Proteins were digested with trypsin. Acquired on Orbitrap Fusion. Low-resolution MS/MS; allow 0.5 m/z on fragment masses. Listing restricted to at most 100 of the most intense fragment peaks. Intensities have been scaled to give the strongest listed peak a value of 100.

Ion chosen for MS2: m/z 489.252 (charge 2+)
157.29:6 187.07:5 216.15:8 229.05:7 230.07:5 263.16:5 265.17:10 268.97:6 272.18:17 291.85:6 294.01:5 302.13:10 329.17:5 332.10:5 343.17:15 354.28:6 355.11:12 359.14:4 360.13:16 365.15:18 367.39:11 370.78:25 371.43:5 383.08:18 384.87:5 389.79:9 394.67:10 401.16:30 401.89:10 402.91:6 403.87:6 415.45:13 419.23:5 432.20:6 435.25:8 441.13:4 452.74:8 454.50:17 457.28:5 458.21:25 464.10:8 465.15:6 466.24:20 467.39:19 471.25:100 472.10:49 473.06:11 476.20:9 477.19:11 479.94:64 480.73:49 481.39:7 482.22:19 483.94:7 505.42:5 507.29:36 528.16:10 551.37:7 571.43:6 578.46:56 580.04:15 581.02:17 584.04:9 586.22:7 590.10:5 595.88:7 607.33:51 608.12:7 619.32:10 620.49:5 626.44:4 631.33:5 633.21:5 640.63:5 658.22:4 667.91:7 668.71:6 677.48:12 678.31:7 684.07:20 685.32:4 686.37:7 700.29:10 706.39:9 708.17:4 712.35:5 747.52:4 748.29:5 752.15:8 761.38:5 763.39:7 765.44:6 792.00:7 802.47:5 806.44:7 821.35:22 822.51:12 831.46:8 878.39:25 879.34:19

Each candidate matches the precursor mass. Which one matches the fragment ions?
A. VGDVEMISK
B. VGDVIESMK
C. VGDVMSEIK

Selected: B, VGDVIESMK.

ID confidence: almost certain, 99%
Assignments: 272.18 (b3) | 343.17 (a4) | 365.15 (y3) | 466.24 (b5-H2O) | 476.20 (y4-H2O) | 477.19 (y4-NH3) | 479.94 (precursor-H2O++) | 607.33 (y5) | 700.29 (b7) | 706.39 (y6) | 821.35 (y7) | 822.51 (y7 iso1) | 831.46 (b8) | 878.39 (y8)